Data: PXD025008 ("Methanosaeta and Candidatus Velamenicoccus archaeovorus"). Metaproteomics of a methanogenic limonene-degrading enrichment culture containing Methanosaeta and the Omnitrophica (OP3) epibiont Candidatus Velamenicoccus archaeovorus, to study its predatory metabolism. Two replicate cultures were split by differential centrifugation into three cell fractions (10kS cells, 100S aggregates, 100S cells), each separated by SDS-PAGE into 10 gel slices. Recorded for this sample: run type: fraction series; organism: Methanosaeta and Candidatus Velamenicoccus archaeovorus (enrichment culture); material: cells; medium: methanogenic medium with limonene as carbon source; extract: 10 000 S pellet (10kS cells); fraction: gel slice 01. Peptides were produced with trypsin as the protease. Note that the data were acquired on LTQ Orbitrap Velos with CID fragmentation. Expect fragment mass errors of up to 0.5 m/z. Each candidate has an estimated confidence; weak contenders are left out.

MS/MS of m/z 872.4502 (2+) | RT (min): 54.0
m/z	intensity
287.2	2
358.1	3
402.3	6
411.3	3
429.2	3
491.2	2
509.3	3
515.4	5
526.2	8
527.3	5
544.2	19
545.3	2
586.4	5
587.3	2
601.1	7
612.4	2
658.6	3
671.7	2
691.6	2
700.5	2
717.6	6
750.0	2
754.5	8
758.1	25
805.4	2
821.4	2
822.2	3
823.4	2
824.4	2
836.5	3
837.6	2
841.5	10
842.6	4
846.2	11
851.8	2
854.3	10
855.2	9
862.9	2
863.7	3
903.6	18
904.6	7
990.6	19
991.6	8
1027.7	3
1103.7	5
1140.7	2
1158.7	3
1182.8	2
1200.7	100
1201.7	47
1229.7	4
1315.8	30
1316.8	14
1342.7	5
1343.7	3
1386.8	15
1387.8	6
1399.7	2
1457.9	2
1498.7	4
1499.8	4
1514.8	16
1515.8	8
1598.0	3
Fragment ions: [(287.2, "b3"), (358.1, "b4"), (402.3, "y4"), (411.3, "b5-18"), (429.2, "b5"), (515.4, "y5"), (526.2, "b6-18"), (544.2, "b6"), (545.3, "b6 13C"), (586.4, "y6"), (587.3, "y6 13C"), (601.1, "y12^2"), (658.6, "y13^2"), (700.5, "y7-17"), (717.6, "y7"), (754.5, "b8"), (758.1, "y16^2"), (824.4, "b9-17"), (841.5, "b9"), (842.6, "b9 13C"), (863.7, "precursor-18^2"), (903.6, "y9"), (904.6, "y9 13C"), (990.6, "y10"), (991.6, "y10 13C"), (1027.7, "b11"), (1103.7, "y11"), (1158.7, "b12"), (1200.7, "y12"), (1201.7, "y12 13C"), (1229.7, "b13"), (1315.8, "y13"), (1316.8, "y13 13C"), (1342.7, "b14"), (1343.7, "b14 13C"), (1386.8, "y14"), (1387.8, "y14 13C"), (1399.7, "b15"), (1457.9, "y15"), (1498.7, "b16"), (1499.8, "b16 13C"), (1514.8, "y16"), (1515.8, "y16 13C"), (1598.0, "b17")]
Proposed sequence: TQGAADPLSGEMALGVVK (99%)
Chemical formula: C74H126N20O26S | Cleavages seen: 15 of 17 | Residues whose order the peaks leave open: T1-Q2, G10-E11